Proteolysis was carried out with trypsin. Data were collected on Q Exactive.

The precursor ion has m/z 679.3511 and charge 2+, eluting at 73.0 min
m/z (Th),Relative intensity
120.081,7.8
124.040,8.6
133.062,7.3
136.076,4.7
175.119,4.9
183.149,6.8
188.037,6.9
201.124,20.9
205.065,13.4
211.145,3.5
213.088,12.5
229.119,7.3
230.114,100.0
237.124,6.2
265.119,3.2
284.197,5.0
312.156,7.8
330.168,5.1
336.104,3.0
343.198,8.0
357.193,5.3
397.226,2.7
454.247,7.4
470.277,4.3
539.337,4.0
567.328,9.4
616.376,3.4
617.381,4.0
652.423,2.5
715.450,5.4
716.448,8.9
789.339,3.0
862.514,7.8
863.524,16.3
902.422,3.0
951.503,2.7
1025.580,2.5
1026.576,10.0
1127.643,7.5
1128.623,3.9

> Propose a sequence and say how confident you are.
GM[Oxidation]MPIWGIILPN
Match confidence: 98%

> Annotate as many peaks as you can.
y1 (133.062), y2 (230.114), y3 (343.198), b2 (205.065), b3 (336.104), b7 (789.339), b8 (902.422), y2-NH3 (213.088), int(PI-CO) (183.149), int(PI) (211.145), int(GII) (284.197), int(IWG) (357.193), int(PIW) (397.226), int(PIWG) (454.247), int(IWGI) (470.277), int(PIWGI) (567.328)
Probable second peptide in the scan: DITYFVQSLLR (2+, m/z 677.87): y1 (175.119), b2 (229.119), b3 (330.168), y5 (616.376), y6 (715.450), y7 (862.514), y8 (1025.580)